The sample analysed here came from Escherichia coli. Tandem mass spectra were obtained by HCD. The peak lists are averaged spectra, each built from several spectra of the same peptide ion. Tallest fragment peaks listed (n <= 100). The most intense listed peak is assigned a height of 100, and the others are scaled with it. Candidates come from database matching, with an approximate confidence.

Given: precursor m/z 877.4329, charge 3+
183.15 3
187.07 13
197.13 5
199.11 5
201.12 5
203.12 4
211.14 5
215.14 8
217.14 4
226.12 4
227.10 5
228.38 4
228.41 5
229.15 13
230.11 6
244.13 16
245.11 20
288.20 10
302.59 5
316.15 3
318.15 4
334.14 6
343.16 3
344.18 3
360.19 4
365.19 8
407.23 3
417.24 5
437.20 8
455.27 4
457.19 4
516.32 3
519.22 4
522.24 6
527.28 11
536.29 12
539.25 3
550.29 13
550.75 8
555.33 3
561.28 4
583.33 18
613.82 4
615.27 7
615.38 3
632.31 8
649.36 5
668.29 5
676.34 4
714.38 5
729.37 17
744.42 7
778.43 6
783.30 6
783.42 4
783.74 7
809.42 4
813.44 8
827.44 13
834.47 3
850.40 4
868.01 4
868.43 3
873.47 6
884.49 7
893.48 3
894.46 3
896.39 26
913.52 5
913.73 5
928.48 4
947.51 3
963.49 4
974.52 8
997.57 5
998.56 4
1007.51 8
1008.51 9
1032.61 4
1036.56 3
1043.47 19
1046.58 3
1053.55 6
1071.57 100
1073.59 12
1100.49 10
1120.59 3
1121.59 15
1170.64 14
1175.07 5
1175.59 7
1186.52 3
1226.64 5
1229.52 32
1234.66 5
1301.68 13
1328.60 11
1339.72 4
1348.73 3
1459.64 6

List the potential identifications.
LHNM[Oxidation]EEL[Methyl]FGEVMVPTEEVVEIR
Conf.: 90%

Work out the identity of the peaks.
288.20	y(2)
417.24	y(3)
516.32	y(4)
615.38	y(5)
744.42	y(6)
873.47	y(7)
974.52	y(8)
1071.57	y(9)
536.29	y(9)++
1170.64	y(10)
1301.68	y(11)
365.19	b(3)
1053.55	y(9)-H2O
527.28	y(9)-H2O++
334.14	internal FGE
457.19	internal PTEE

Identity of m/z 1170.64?
m/z 1170.64 = y(10); the last 10 residues (VPTEEVVEIR), charge 1+.

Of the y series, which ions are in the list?
y2, y3, y4, y5, y6, y7, y8, y9, y10 and y11.